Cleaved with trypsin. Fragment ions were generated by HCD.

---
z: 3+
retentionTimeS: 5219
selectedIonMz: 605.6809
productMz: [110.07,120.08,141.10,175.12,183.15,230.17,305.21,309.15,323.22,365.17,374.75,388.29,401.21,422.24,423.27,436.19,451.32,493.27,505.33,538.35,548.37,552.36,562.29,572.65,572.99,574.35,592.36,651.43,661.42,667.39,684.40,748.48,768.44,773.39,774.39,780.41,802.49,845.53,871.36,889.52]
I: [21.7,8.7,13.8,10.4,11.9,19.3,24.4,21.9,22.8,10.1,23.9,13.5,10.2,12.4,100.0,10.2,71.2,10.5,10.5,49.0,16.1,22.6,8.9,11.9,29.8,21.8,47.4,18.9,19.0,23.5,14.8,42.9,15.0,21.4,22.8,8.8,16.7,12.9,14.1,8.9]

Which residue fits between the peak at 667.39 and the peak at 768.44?
Gap of 101.05 observed, consistent with residue mass 101.05 for threonine (T).

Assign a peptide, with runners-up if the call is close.
[+304.2071]-SLSPLSGTTDTK[+304.2071]
Probability correct: 99%

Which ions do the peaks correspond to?
451.32 (y1) | 592.36 (b3) | 305.21 (whole tag) | 667.39 (y3) | 552.36 (y2) | 574.35 (b3-18) | 802.49 (b5) | 768.44 (y4) | 505.33 (b2) | 889.52 (b6)

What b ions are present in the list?
b2, b3, b5 and b6.